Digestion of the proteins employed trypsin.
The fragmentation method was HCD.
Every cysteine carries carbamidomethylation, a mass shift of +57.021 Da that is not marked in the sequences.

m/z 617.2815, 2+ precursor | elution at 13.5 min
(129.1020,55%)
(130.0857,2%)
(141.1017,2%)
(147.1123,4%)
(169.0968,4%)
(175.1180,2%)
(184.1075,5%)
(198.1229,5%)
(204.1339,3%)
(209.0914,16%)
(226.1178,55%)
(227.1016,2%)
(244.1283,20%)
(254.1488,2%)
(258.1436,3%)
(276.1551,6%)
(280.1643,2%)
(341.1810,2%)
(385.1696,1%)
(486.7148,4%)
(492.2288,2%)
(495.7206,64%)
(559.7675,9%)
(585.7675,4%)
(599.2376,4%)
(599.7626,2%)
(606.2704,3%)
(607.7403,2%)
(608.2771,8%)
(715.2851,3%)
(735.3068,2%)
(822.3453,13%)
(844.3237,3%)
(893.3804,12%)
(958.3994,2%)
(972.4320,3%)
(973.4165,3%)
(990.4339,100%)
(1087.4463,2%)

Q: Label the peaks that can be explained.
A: y1 +K (147.1123), y2 +E (276.1551), y4 +SE (492.2288), y5 +N (606.2704), y6 +E (735.3068), y7 +S (822.3453), y8 +A (893.3804), y9 +P (990.4339), y9++ (495.7206), y10++ +K (559.7675), b2 +DK (244.1283), b3 +P (341.1810), b9 (958.3994), b10 +E (1087.4463), y1-H2O (129.1020), y1-NH3 (130.0857), y2-H2O (258.1436), y9-H2O (972.4320), y9-NH3 (973.4165), y9-H2O++ (486.7148), b2-H2O (226.1178), b2-NH3 (227.1016), p-H2O++ (608.2771), internal PA-CO (141.1017), internal PA (169.0968), internal PASE (385.1696)

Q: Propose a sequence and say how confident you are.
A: DKPASENSEEK - 99%

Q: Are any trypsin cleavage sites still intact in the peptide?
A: The peptide contains none.

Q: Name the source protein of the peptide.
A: AT-rich interactive domain-containing protein 1A (ARID1A, O14497), residues 1794 to 1804.

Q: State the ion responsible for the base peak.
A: m/z 990.4339: y9, the last 9 residues (PASENSEEK), charge 1+.

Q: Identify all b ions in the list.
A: b2, b3, b9 and b10.